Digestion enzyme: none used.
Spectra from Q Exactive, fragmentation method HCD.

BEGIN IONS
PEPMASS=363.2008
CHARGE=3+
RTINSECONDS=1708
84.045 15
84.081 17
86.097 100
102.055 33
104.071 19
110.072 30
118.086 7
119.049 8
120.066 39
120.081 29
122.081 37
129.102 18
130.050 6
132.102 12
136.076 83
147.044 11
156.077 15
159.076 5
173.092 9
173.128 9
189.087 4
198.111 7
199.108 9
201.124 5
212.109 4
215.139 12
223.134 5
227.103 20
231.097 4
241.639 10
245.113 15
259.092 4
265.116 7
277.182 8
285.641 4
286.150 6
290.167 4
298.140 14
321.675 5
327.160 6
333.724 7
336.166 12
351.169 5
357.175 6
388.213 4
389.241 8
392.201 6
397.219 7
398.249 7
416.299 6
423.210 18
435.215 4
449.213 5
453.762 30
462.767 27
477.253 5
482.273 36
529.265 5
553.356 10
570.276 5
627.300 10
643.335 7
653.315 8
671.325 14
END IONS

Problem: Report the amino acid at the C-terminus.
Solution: Leucine or isoleucine, i.e. L/I.

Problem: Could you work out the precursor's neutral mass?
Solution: That works out to 1086.581 Da: (m/z − 1.00728) × 3.

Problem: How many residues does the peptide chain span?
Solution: A total of 8 residues.

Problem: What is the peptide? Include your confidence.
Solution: YEEIHRKL (99%)

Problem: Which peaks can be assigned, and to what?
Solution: 132.10 = y1 | 416.30 = y3 | 553.36 = y4 | 277.18 = y4^2+ | 333.72 = y5^2+ | 398.25 = y6^2+ | 462.77 = y7^2+ | 389.24 = y6-H2O^2+ | 453.76 = y7-H2O^2+ | 265.12 = a2 | 84.05 = E-H2O immonium | 84.08 = K-NH3 immonium | 86.10 = L/I immonium | 102.06 = E immonium | 110.07 = H immonium | 136.08 = Y immonium